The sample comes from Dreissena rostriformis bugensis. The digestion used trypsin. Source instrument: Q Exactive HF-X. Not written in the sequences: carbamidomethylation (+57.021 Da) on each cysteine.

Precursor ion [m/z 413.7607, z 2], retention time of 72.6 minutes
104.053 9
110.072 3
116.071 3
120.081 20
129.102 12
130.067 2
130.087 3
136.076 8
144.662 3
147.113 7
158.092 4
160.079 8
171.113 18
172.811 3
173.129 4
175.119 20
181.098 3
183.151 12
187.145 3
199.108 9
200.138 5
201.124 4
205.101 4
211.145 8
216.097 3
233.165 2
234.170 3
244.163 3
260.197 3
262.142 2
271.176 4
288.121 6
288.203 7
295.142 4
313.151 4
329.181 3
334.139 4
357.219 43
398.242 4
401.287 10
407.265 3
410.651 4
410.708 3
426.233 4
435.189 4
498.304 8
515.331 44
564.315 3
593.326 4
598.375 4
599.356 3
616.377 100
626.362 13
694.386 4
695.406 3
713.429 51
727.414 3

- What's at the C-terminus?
  Arginine (R).

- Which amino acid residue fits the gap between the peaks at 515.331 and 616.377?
  The two peaks differ by 101.046; this matches threonine (T), residue mass 101.048.

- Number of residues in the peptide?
  7 residues in total.

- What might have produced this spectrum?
  LPTNLLR, high

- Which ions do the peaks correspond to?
  175.119: y1 | 288.203: y2 | 401.287: y3 | 515.331: y4 | 616.377: y5 | 713.429: y6 | 357.219: y6 2+ | 211.145: b2 | 426.233: b4 | 158.092: y1-NH3 | 271.176: y2-NH3 | 498.304: y4-NH3 | 599.356: y5-NH3 | 183.151: a2 | 398.242: a4 | 171.113: int PT-CO | 181.098: int PT-H2O | 199.108: int PT | 216.097: int TN | 295.142: int PTN-H2O | 313.151: int PTN | 329.181: int TNL

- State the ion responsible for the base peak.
  The m/z 616.377 peak is y5, meaning the last 5 residues (TNLLR), charge 1+.

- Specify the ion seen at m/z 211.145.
  At m/z 211.145: b2, corresponding to the first 2 residues (LP), charge 1+.